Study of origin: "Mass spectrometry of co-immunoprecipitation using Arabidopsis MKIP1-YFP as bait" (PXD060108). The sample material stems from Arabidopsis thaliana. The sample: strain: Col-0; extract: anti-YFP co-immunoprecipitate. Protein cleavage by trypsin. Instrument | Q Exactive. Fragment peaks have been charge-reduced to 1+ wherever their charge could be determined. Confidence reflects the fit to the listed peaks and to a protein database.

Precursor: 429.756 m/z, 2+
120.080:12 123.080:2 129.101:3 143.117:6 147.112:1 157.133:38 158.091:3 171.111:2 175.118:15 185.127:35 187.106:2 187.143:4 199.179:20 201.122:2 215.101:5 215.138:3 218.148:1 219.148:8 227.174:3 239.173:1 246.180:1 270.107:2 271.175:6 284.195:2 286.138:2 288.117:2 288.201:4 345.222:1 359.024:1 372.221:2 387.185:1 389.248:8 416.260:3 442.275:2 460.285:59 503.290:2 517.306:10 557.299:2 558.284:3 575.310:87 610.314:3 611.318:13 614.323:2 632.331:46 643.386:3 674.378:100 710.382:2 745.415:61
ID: LAVDATLR
Est. probability: 99%
Chemical formula: C37H67N11O12 | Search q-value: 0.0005 | Stretches of unproven order: none
Marked peaks: 143.117 int(AV-CO), 157.133 a2, 158.091 y1-NH3, 171.111 int(AV), 175.118 y1, 185.127 b2, 187.106 int(VD-CO), 187.143 int(TL-CO), 215.101 int(VD), 215.138 int(TL), 270.107 int(DAT-H2O), 271.175 y2-NH3, 284.195 b3, 286.138 int(AVD), 288.117 int(DAT), 288.201 y2, 372.221 y3-NH3, 387.185 int(VDAT), 389.248 y3, 442.275 y4-H2O, 460.285 y4, 557.299 y5-H2O, 558.284 y5-NH3, 575.310 y5, 674.378 y6, 745.415 y7